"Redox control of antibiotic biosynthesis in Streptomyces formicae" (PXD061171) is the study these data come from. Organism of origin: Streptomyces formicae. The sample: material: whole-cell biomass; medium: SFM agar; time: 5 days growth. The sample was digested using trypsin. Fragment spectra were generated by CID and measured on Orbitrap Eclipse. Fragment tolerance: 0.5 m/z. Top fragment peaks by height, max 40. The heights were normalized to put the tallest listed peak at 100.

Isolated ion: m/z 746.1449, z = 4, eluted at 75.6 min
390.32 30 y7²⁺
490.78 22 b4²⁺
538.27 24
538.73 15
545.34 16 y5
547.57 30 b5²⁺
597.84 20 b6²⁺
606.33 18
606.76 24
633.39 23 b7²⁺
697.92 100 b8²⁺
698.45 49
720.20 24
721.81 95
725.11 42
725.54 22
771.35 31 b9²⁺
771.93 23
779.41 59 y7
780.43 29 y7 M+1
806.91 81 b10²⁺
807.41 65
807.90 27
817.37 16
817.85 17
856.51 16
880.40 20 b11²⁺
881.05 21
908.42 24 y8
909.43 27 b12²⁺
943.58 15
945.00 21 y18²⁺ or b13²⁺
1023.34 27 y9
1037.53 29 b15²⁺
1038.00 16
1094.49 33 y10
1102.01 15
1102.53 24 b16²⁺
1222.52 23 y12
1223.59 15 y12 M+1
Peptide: [+304.2071]-K[+304.2071]GADLTAEFAFGAADEPHEGALR
Chance of being right: 0.99
Theoretical neutral mass: 2980.5540 Da
Precursor error: -1.2 ppm
Bonds covered: 14 of 22
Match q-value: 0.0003
From protein: Beta-ketoacyl synthase N-terminal domain-containing protein (KY5_4559c, A0A291QDK1)
Organism: Streptomyces formicae
Neutral mass: 2980.550 Da